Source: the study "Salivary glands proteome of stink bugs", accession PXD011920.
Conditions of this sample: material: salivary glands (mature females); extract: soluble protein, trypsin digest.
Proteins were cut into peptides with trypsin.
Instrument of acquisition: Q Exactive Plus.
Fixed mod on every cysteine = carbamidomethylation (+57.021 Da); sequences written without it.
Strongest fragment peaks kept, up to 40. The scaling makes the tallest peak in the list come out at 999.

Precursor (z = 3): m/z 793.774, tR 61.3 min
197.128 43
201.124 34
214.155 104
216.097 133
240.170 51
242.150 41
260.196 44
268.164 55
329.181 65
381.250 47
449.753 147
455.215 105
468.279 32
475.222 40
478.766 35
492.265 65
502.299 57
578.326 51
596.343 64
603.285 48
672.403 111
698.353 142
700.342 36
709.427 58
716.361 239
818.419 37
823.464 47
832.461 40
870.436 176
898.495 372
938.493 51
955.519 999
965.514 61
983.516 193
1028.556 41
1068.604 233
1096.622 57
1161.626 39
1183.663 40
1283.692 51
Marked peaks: {"y2": 260.20, "y4": 502.30, "y6": 672.40, "y8": 898.50, "y8^2": 449.75, "y9": 955.52, "y10": 1068.60, "y12": 1283.69, "y16^2": 832.46, "b2": 242.15, "b5": 603.29, "b6": 716.36, "b8": 870.44, "b9": 983.52, "b10": 1096.62, "y9-17": 938.49, "y16-18^2": 823.46, "b4-17": 455.22, "b6-18": 698.35, "b9-18": 965.51, "a2": 214.16, "int(LS)": 201.12, "int(SQ)": 216.10, "int(LPG)": 268.16, "int(LSQ)": 329.18, "int(LPGI)": 381.25, "int(PGILS)": 468.28, "int(ITEM)": 475.22, "int(PGILSQ)": 596.34}
Ranked matches:
- QITEMLPGILSQLGPEGLNQLK | 0.99
Modifications: none
Elemental formula: C105H179N27O33S
Theoretical neutral mass: 2378.2879 Da
Share of listed intensity explained: 88%
Backbone bonds with an ion: 12 of 21
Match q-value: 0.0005
Measured neutral mass: 2378.300 Da
Order not shown by the fragments: Q1-I2, T3-M5, P7-G8, S11-Q12, P15-E16, G17-L18, N19-Q20, L21-K22